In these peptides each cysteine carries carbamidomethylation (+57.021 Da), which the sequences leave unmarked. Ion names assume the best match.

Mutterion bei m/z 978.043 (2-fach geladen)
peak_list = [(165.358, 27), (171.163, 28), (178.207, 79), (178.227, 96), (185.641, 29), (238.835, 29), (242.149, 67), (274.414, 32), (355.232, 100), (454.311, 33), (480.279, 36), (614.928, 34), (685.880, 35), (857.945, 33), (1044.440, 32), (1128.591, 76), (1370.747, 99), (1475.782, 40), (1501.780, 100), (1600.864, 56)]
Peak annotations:
mz,ion
480.279,y4+
1128.591,y9+
1370.747,y10+ +K[GG]
685.880,y10++
1501.780,y11+ +M
1600.864,y12+ +V
242.149,b2+ +LQ
355.232,b3+ +L
454.311,b4+ +V
1475.782,b11+
Match: LQLVMK[GG]SGK[GG]YVLGYK (speculative, 35%)
Measured neutral mass: 1954.071 Da

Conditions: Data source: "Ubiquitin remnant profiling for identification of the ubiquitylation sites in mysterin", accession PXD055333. Sample origin: Homo sapiens. Recorded for this sample: strain: HEK293T; material: cells; genotype: mysterin RING finger and ATPase mutant (H4014N/K2426A/K2775A) overexpression; extract: K-ε-GG ubiquitin remnant peptide enrichment. The digest was prepared with trypsin. Instrument and fragmentation method: Orbitrap Fusion Lumos, HCD.